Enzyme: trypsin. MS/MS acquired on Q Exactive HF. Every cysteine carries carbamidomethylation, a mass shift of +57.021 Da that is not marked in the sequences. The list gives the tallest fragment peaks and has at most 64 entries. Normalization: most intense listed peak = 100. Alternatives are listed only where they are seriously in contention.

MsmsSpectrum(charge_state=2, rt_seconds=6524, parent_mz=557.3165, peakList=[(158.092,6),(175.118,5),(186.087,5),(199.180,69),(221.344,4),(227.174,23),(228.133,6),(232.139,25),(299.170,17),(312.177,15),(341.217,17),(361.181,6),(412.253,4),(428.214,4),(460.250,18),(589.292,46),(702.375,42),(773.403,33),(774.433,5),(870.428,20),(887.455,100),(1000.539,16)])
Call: ILNALEVEGR
Confidence in the match: confident
Mods: none
Calculated mass: 1112.6190 Da
Precursor error: -0.5 ppm
Share of listed intensity explained: 95%
Backbone bonds with an ion: 9 of 9
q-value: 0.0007
Neutral mass: 1112.618 Da
Residues the ladder does not order: none
Fragment assignments:
y1-NH3	158.092
y1	175.118
NA internal	186.087
a2	199.180
b2	227.174
LN internal	228.133
y2	232.139
LNA internal	299.170
b3	341.217
y3	361.181
b4	412.253
NALE internal	428.214
y4	460.250
y5	589.292
y6	702.375
y7	773.403
y8-NH3	870.428
y8	887.455
y9	1000.539